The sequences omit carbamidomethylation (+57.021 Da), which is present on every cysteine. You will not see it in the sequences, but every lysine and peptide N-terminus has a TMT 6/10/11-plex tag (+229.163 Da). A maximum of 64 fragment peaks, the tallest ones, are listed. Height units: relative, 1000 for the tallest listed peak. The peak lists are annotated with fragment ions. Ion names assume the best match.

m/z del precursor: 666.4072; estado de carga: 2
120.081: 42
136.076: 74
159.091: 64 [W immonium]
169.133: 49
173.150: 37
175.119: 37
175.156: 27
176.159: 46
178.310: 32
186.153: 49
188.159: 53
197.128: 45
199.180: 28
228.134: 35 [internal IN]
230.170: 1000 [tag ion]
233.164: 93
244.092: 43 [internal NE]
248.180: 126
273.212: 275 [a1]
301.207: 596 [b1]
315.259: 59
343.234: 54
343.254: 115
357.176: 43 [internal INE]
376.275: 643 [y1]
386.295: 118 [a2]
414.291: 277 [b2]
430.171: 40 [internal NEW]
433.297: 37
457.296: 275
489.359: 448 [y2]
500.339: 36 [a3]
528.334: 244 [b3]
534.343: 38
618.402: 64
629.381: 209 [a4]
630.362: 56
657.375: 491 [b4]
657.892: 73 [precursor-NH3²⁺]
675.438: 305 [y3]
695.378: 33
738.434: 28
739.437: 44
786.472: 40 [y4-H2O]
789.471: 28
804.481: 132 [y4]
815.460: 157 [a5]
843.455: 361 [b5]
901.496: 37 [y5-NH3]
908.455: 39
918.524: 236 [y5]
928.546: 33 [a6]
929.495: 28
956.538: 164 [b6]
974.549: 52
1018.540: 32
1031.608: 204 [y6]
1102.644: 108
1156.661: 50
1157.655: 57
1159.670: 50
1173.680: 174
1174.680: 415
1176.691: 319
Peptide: AINEWLK
ID confidence: 99%
Close rivals: n/a
Elemental formula: C57[13C]8H104N12[15N]2O15
Monoisotopic mass: 1330.8015 Da
Protein's organism: Mus musculus
Termini: one end was not made by the enzyme
Residues whose order the peaks leave open: none

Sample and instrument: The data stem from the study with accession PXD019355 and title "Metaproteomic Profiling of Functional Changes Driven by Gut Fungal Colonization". organism=Mus musculus. Jejunal tissue lysed by bead-beating, trypsin digested, TMT 6-plex labelled, C18 nanoLC 120 min gradient, Orbitrap Fusion Lumos with MS2 and MS3 (SPS) acquisition. Recorded for this sample: material: jejunal tissue. Protease used: trypsin. Instrument used: Orbitrap Fusion Lumos. Fragmentation used: HCD.